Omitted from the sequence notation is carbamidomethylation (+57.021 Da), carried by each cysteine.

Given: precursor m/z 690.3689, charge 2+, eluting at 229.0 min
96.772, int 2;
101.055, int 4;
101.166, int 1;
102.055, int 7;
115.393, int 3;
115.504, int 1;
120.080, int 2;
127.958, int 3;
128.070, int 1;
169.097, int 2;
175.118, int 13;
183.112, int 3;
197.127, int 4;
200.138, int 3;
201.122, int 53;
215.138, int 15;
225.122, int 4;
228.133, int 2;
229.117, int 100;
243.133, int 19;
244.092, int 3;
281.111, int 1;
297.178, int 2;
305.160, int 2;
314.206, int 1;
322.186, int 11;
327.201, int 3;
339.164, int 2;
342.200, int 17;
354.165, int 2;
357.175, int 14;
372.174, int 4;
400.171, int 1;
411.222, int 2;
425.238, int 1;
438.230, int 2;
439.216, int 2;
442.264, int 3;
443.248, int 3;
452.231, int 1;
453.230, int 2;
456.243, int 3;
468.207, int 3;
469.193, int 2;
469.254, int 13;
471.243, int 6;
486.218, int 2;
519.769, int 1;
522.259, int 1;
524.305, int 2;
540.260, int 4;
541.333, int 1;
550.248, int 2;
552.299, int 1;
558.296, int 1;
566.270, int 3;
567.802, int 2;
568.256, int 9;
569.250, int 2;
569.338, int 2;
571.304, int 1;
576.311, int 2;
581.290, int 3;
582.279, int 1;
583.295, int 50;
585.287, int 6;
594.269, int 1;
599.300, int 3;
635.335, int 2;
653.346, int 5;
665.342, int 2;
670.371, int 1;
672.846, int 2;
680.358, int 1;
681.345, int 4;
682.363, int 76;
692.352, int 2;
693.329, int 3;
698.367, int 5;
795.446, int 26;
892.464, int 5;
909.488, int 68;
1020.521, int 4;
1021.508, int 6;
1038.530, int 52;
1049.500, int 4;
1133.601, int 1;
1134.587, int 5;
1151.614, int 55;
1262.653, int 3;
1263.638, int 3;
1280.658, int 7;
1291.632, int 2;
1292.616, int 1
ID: VELENLVNFFR
Posterior probability: 0.99
Formula: C64H98N16O18 | Intensity explained: 89% | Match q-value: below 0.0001
What each peak is:
y1 175.118
y2 322.186
y3 469.254
y4 583.295
y5 682.363
y6 795.446
y7 909.488
y8 1038.530
y8++ 519.769
y9 1151.614
y9++ 576.311
y10 1280.658
b2 229.117
b3 342.200
b4 471.243
b5 585.287
b6 698.367
y2-NH3 305.160
y3-NH3 452.231
y4-NH3 566.270
y5-NH3 665.342
y7-NH3 892.464
y8-H2O 1020.521
y8-NH3 1021.508
y9-H2O 1133.601
y9-NH3 1134.587
y9-NH3++ 567.802
y10-H2O 1262.653
y10-NH3 1263.638
b4-H2O 453.230
b5-NH3 568.256
b6-H2O 680.358
b6-NH3 681.345
a2 201.122
a3 314.206
a4 443.248
a6 670.371
int(NL-CO) 200.138
int(EL-CO) 215.138
int(EL-H2O) 225.122
int(NL) 228.133
int(EL) 243.133
int(EN) 244.092
int(NLV) 327.201
int(LEN-H2O) 339.164
int(ELE-H2O) 354.165
int(LEN) 357.175
int(ELE) 372.174
int(ENLV) 456.243
int(ELEN) 486.218
imm(E) 102.055
imm(F) 120.080

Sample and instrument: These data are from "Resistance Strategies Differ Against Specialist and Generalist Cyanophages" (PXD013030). Sample conditions: organism: Synechococcus; treatment: cyanophage infection. Digest: trypsin. Mass spectrometer Q Exactive, fragmentation HCD.